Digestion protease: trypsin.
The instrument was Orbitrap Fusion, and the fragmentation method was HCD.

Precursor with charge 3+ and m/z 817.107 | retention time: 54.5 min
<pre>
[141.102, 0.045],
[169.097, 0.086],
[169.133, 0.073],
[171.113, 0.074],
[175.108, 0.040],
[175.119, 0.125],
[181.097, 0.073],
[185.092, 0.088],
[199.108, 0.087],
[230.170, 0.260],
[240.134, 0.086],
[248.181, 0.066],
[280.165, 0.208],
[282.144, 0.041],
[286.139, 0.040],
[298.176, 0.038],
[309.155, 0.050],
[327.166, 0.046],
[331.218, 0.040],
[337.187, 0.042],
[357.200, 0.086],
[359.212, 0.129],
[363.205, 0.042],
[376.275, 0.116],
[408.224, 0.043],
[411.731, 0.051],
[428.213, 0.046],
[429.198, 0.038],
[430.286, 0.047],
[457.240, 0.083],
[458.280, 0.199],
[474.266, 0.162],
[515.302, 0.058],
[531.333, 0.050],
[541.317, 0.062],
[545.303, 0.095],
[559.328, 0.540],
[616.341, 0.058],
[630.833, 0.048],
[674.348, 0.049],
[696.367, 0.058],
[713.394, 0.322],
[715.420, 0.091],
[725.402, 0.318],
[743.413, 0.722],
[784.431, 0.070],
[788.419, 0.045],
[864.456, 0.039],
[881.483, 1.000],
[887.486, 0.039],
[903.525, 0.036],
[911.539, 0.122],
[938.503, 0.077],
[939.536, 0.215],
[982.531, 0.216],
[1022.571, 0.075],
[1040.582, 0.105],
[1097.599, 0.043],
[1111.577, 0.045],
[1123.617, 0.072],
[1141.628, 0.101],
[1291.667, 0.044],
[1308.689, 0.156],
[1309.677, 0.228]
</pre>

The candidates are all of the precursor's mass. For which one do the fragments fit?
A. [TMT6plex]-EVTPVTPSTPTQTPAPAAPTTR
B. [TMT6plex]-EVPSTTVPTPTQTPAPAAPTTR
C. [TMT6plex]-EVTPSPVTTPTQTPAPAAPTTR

[TMT6plex]-EVTPSPVTTPTQTPAPAAPTTR, labeled C. Number of matched b and y ions: 15 for A, 15 for B and 17 for C.

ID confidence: 99%
Annotation: [(141.102, "internal-PA-CO"), (169.097, "internal-PA"), (171.113, "internal-TP-CO"), (175.119, "y1+"), (181.097, "internal-TP-H2O"), (185.092, "internal-PS"), (199.108, "internal-TP"), (230.170, "cleaved tag"), (240.134, "internal-APA"), (280.165, "internal-VTP-H2O"), (282.144, "internal-PSP"), (286.139, "internal-TPS"), (298.176, "internal-VTP"), (309.155, "internal-PTQ-H2O"), (327.166, "internal-PTQ"), (331.218, "a1+"), (337.187, "internal-PAPA"), (357.200, "y7++"), (359.212, "b1+"), (408.224, "internal-PAPAA"), (428.213, "internal-TPTQ"), (430.286, "a2+"), (457.240, "y4-NH3+"), (458.280, "b2+"), (474.266, "y4+"), (531.333, "a3+"), (541.317, "b3-H2O+"), (545.303, "y5+"), (559.328, "b3+"), (616.341, "y6+"), (696.367, "y7-NH3+"), (713.394, "y7+"), (715.420, "a5+"), (725.402, "b5-H2O+"), (743.413, "b5+"), (784.431, "y8+"), (864.456, "y9-NH3+"), (881.483, "y9+"), (911.539, "a7+"), (939.536, "b7+"), (982.531, "y10+"), (1022.571, "b8-H2O+"), (1040.582, "b8+"), (1123.617, "b9-H2O+"), (1141.628, "b9+"), (1291.667, "y13-NH3+"), (1308.689, "y13+")]